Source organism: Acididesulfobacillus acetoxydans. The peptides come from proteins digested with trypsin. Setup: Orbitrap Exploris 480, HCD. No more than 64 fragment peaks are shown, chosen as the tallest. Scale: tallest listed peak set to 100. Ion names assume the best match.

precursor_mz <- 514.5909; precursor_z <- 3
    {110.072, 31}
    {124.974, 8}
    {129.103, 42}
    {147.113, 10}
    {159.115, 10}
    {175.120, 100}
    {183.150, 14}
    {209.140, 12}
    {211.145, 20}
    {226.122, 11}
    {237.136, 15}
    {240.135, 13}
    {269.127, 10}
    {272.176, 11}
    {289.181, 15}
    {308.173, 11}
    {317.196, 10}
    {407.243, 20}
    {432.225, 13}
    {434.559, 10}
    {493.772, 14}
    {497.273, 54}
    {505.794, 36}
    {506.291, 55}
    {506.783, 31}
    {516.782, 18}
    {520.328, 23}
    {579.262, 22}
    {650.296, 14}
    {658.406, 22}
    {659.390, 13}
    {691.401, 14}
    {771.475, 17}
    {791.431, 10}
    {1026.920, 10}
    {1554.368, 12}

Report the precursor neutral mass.
Mass (neutral) 1540.751 Da, computed as (m/z − 1.00728) × 3.

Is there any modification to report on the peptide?
Yes. To report: oxidation on M12.

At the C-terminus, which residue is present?
That is arginine (R).

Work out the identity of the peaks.
175.120 is y1 +R | 317.196 is y3 +AA | 432.225 is y4 +D | 579.262 is y5 +M(ox) | 650.296 is y6 +A | 237.136 is b2 +HV | 308.173 is b3 +A | 407.243 is b4 +V | 520.328 is b5 +I | 289.181 is b6++ +G | 691.401 is b8 +GG | 209.140 is a2 | 110.072 is immonium H

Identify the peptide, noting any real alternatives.
HVAVIGGGNSAM(ox)DAAR
Match confidence: 99%

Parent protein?
Selenate reductase, YgfK subunit (DEACI_0297, A0A8S0Y4I8), residues 688 to 703.

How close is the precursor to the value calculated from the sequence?
We calculate m/z 514.5878, so the error is +6.0 ppm.

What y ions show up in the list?
y1, y3, y4, y5 and y6.